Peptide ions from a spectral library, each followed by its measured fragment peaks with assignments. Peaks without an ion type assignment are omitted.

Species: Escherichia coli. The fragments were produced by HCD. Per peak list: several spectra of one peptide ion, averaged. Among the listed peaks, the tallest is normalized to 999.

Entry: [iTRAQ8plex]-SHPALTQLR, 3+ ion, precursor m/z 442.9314
101.072 58 imm Q
110.072 999 imm H
158.093 115 y1-NH3
175.120 440 y1
265.154 57 b2++
271.177 31 y2-NH3
282.182 32 internal PAL
305.211 134 whole tag
349.203 30 b4++
392.243 278 b1
399.747 47 y7++
501.308 95 a2
511.292 73 b2-H2O
517.313 127 y4
529.303 125 b2
630.398 208 y5
701.435 264 y6
798.489 165 y7
Confidence in the match: firm

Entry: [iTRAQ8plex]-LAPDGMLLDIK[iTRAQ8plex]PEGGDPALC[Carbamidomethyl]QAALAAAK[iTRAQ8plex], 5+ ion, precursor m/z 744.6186
101.072 156 imm Q
104.054 410 imm M
133.044 222 imm C(cam)
270.109 159 internal PDG
305.211 436 whole tag
360.134 133 internal C[Carbamidomethyl]QA
418.296 513 b1
451.318 999 y1
456.175 401 internal PEGGD
489.334 765 b2
522.356 615 y2
593.393 693 y3
661.421 265 internal DIK[iTRAQ8plex]
664.431 552 y4
701.415 130 b4
758.436 559 b5
774.504 189 internal LDIK[iTRAQ8plex]
777.517 235 y5
848.557 164 y6
861.481 139 a6
888.530 291 b11++
889.476 856 b6
1002.562 367 b7
1230.676 208 b9
Confidence in the match: firm

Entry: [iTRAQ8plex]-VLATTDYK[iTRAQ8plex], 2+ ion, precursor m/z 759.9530
305.210 297 whole tag
376.284 172 a1
404.279 999 b1
451.319 71 y1
489.370 29 a2
517.365 160 b2
588.402 76 b3
614.382 108 y2
830.458 26 y4
905.523 51 b6
931.506 37 y5
Confidence in the match: firm